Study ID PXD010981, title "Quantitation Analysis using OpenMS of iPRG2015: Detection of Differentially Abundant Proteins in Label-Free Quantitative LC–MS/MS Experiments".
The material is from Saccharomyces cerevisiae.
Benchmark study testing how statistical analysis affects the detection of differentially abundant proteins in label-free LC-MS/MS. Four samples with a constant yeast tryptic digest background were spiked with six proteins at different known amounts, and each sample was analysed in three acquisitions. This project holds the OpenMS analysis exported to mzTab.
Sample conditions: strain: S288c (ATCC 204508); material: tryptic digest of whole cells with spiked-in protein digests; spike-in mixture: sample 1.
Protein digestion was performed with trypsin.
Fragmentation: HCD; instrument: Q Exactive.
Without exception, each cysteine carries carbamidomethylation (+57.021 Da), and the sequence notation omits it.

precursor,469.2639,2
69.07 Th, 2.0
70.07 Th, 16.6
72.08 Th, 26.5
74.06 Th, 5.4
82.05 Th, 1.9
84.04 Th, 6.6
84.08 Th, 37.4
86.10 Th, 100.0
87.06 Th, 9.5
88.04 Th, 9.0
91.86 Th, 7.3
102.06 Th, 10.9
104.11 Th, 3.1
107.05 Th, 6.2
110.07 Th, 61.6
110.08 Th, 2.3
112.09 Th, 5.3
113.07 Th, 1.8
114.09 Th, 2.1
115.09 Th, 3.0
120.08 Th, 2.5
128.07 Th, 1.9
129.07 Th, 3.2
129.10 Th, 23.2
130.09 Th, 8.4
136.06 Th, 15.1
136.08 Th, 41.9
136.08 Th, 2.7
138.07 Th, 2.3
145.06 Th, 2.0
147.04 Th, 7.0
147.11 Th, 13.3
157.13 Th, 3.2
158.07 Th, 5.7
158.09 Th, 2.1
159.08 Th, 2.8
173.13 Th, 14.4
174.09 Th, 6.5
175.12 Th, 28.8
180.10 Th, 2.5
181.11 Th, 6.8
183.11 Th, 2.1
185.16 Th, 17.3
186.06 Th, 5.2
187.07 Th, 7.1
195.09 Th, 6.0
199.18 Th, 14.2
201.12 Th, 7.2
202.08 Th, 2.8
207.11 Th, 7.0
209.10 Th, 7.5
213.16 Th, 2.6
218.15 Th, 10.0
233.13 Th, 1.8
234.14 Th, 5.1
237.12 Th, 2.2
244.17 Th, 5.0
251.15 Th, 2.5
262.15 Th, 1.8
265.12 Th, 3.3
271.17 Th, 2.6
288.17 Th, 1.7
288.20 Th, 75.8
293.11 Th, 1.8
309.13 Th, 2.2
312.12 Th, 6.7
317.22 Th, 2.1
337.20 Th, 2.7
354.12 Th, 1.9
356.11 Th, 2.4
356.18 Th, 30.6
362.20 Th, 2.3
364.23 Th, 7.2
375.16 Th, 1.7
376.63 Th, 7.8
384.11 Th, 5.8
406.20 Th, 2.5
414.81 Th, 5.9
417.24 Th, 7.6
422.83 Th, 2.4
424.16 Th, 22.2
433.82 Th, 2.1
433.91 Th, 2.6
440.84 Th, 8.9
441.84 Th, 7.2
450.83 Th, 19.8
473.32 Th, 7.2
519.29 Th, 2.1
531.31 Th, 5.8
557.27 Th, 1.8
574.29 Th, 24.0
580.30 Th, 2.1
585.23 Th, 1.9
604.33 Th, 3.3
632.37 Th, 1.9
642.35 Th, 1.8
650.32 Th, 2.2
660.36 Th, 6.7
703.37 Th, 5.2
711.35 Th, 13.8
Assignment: LLHGNDIR, probability 90%
Mods: none; Calculated mass: 936.5141 Da; Error: -0.9 ppm; Source protein: U3 small nucleolar RNA-associated protein 4 (UTP4, Q06679); Residues: 327-334; Neutral mass: 936.513 Da; Residues the ladder does not order: G4-D6
Fragment matches: 86.10 is immonium L/I; 87.06 is immonium N; 88.04 is immonium D; 110.07 is immonium H; 112.09 is immonium R-NH3; 158.09 is y1-NH3; 175.12 is y1; 199.18 is a2; 271.17 is y2-NH3; 288.20 is y2; 309.13 is internal HGN; 356.18 is y6^2; 364.23 is b3; 424.16 is internal HGND; 557.27 is y5-NH3; 574.29 is y5; 650.32 is b6; 711.35 is y6